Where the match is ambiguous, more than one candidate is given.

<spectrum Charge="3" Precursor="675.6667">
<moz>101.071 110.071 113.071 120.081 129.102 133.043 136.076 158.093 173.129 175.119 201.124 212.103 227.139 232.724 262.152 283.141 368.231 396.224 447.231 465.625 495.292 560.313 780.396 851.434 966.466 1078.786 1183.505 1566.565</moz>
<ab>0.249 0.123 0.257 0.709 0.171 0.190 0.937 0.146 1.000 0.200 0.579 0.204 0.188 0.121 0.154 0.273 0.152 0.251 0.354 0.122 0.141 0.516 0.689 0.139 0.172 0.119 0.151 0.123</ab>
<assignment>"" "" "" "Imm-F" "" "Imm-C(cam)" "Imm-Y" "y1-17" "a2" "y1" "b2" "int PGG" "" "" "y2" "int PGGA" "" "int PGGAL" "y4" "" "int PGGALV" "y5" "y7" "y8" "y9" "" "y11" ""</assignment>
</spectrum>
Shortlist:
1) TVFPGGALVGC(+57.02)DAGYLNASR [90%]
Modifications: carbamidomethylation on C11 | Formula: C88H137N25O28S | Share of listed intensity explained: 81% | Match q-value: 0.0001 | Source protein: Electron transfer flavoprotein-ubiquinone oxidoreductase (fixC, Q0KC07) | Position in protein: 325-344 | Observed mass: 2023.978 Da

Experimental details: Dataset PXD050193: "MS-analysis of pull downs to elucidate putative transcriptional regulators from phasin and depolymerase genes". This one is from Cupriavidus necator H16. The protease here was trypsin. Data were collected on Q Exactive HF. Note that fragments of known charge are reported as if singly charged.